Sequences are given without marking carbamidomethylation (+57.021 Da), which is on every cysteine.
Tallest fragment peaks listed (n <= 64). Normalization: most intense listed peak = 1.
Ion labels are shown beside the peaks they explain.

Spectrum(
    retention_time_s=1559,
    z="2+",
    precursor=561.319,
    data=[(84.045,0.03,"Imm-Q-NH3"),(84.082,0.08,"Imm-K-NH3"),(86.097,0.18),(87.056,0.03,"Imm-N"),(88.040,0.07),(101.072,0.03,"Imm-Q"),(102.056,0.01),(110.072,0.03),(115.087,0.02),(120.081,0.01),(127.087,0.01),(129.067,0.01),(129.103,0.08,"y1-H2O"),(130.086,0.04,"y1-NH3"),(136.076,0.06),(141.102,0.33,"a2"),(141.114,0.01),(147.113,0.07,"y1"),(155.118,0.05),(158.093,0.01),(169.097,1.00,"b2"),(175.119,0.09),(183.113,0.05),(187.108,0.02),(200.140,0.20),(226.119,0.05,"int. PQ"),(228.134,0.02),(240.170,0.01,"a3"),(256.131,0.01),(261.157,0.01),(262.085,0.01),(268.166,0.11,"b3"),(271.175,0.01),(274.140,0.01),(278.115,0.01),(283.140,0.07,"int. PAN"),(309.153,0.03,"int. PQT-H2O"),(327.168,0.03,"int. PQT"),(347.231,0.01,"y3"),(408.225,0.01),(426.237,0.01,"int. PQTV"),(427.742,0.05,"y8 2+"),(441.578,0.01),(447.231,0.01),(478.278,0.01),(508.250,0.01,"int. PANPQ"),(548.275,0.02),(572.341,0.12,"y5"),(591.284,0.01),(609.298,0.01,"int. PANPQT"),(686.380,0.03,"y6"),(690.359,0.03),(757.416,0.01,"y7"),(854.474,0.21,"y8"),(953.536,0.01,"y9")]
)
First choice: PAVPANPQTVK
How sure: confident, 99%
Modifications: none
Formula: C50H84N14O15
Bonds covered: 7 of 10
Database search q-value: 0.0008
Protein: Transcription initiation factor TFIID subunit 4B (TAF4B, Q92750)
Location: 148-158

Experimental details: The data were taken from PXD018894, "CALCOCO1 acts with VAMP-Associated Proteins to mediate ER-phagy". Material from Homo sapiens was analysed. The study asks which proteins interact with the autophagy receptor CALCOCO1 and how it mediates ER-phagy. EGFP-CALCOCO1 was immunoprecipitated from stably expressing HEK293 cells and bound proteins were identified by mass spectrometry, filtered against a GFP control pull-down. Experimental condition: strain: Flp-In T-REx HEK293; material: cell lysate; genotype: stable expression of EGFP-CALCOCO1; treatment: bait: EGFP-CALCOCO1; extract: GFP immunoprecipitate. The proteins were cleaved with trypsin. Instrument: Q Exactive; fragmentation: HCD.